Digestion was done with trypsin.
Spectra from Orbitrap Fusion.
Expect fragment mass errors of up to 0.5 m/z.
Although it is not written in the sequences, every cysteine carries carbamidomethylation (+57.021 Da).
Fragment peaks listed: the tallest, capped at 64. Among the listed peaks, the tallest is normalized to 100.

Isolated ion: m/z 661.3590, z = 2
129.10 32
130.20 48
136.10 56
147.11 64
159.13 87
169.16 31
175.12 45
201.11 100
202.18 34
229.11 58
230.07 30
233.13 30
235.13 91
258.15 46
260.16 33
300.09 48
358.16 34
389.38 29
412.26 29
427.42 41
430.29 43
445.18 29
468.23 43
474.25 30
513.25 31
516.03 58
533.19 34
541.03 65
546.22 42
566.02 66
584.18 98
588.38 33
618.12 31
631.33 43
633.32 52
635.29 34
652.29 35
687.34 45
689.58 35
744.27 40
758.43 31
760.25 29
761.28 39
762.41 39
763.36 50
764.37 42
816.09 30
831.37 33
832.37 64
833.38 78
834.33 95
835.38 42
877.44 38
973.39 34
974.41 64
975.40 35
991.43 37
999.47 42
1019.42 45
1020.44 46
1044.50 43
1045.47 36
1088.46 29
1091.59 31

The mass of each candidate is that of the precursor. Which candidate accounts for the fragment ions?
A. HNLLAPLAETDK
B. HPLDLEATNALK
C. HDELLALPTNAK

Select B (HPLDLEATNALK).

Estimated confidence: very strong, 99%
Peak assignments: 147.11 -> y1 +K, 260.16 -> y2 +L, 546.22 -> y5 +TNA, 974.41 -> y9, 235.13 -> b2 +HP, 877.44 -> b8, 991.43 -> b9 +N, 129.10 -> y1-H2O, 445.18 -> y4 or b4-H2O, 652.29 -> precursor-H2O(2+), 975.40 -> y9 M+1